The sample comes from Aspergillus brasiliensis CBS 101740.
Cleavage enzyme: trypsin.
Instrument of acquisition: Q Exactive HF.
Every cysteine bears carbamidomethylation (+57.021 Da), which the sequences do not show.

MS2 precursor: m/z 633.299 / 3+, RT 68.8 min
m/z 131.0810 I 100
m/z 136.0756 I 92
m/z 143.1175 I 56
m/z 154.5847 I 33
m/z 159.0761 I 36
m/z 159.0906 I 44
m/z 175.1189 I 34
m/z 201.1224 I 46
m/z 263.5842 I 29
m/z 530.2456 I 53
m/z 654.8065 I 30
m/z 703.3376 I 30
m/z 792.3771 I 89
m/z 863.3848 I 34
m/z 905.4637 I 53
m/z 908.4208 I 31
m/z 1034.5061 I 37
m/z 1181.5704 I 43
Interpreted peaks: 175.1189 -> y1 +R; 530.2456 -> y4 +MHS; 792.3771 -> y6 +YV; 905.4637 -> y7 +L; 1034.5061 -> y8 +E; 1181.5704 -> y9 +F; 159.0761 -> b2 +SA; 131.0810 -> a2; 136.0756 -> imm Y
Potential peptides:
* SAGDESGLFELYVMHSR | 90%
Modifications: none | Chemical formula: C82H124N22O28S | Matched intensity: 62% | Backbone bonds with an ion: 7 of 16 | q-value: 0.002 | Species: Aspergillus brasiliensis | Residues the ladder does not order: S1-A2, G3-L8, Y12-V13, M14-S16